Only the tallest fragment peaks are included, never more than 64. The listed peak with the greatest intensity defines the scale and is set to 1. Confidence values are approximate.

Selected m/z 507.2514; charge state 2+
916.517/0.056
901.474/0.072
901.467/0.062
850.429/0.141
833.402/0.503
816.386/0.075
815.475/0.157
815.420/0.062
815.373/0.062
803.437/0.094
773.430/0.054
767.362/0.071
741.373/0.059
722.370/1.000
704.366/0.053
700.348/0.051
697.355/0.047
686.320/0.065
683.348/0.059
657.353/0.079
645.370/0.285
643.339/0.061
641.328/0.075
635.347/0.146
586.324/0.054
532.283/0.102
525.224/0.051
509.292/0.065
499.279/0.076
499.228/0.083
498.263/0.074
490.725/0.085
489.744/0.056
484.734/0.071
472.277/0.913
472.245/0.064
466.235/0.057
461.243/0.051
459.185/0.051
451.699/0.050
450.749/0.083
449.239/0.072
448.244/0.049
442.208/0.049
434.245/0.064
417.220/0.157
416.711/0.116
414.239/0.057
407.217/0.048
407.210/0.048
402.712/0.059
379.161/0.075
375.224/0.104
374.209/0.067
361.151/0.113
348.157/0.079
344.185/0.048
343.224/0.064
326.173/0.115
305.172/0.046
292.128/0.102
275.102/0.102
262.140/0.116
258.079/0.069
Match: YQSYPLDK
P(correct): 99%
Other possibilities: none in contention
Mods: none
Calculated monoisotopic mass: 1012.4866 Da
Mass error: +1.7 ppm
Bond coverage: 6 of 7
Residues the ladder does not order: D7-K8
Assigned peaks: y6 at 722.37, y4 at 472.28, y7-NH3 at 833.40, y5 at 635.35, y7 at 850.43, y2 at 262.14, y7-H2O(2+) at 416.71, int PLD at 326.17, b3-H2O at 361.15, y3 at 375.22, b2 at 292.13, b2-NH3 at 275.10, int SYP at 348.16, b3 at 379.16, int YPL at 374.21, y6-H2O at 704.37

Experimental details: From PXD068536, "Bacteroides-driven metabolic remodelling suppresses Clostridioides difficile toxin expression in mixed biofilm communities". The specimen is from Phocaeicola dorei CL02T00C15. Sample conditions: strain: CL02T00C15; medium: SAB+ broth. Proteolysis was carried out with trypsin. Run on timsTOF Pro.